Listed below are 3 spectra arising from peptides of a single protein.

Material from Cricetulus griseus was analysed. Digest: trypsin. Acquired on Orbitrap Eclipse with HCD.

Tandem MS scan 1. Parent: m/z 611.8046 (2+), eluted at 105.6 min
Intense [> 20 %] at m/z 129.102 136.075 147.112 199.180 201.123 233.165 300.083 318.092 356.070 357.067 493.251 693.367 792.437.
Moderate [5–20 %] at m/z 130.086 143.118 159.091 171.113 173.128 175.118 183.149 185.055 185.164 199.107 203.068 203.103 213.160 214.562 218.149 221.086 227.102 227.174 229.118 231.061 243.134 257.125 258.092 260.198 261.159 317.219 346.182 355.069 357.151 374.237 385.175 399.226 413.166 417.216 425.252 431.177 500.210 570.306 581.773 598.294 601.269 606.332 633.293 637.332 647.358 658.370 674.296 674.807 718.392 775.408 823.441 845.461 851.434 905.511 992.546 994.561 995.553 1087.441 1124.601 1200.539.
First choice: DDSLVSLFGNR - almost certain
Peak annotations: {"y(1)": 175.118, "a(2)": 203.068, "b(2)": 231.061, "b(3)-H2O": 300.083, "b(3)": 318.092, "y(3)": 346.182, "b(4)-H2O": 413.166, "b(4)": 431.177, "y(4)": 493.251, "y(5)": 606.332, "y(6)": 693.367, "y(7)-NH3": 775.408, "y(7)": 792.437, "y(8)": 905.511, "y(9)": 992.546}

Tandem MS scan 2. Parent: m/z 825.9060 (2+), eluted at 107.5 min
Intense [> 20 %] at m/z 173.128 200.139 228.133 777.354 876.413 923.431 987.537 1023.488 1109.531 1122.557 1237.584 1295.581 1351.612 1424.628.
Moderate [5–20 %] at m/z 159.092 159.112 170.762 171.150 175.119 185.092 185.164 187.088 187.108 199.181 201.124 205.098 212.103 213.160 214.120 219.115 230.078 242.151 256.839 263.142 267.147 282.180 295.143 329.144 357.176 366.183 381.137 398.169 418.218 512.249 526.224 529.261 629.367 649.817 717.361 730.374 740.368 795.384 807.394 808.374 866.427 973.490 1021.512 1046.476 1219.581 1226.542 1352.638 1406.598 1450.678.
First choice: LSVNDVFVTEEWGR - almost certain
Peak annotations: {"imm(W)": 159.092, "internal SV-CO": 159.112, "a(2)": 173.128, "y(1)": 175.119, "internal SV": 187.108, "b(2)": 201.124, "internal VN": 214.120, "internal ND": 230.078, "b(3)-H2O": 282.180, "internal VND": 329.144, "y(3)": 418.218, "y(8)(2+)": 512.249, "b(5)": 529.261, "y(6)": 777.354, "y(7)": 876.413, "y(8)": 1023.488, "y(9)": 1122.557, "y(10)-H2O": 1219.581, "y(10)": 1237.584, "y(11)": 1351.612, "y(12)": 1450.678}

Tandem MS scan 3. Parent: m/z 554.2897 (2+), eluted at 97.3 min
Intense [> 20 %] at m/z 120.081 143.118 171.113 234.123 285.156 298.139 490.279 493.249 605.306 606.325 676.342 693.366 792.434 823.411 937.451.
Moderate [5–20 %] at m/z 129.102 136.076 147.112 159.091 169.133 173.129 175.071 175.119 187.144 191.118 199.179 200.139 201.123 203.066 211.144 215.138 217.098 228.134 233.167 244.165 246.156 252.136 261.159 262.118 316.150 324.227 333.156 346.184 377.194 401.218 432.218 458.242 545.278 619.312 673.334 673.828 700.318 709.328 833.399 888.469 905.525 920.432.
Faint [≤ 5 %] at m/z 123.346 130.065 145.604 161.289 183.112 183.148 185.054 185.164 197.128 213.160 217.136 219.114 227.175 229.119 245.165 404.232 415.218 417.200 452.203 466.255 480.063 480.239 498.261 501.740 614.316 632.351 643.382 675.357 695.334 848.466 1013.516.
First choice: DSLVSLFGNR - almost certain
Peak annotations: {"imm(F)": 120.081, "a(2)": 175.071, "y(1)": 175.119, "b(2)-H2O": 185.054, "b(2)": 203.066, "b(3)-H2O": 298.139, "b(3)": 316.150, "y(3)": 346.184, "b(4)": 415.218, "y(4)": 493.249, "y(6)-H2O": 675.357, "y(6)-NH3": 676.342, "y(6)": 693.366, "y(7)": 792.434, "y(8)": 905.525}

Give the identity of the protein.
Peroxiredoxin-5 (Prdx5, G3I887).

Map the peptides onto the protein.
LSVNDVFVTEEWGR (125-138), DDSLVSLFGNR (165-175), DSLVSLFGNR (166-175).

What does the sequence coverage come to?
Residue count: 25 covered of 213 total (12%).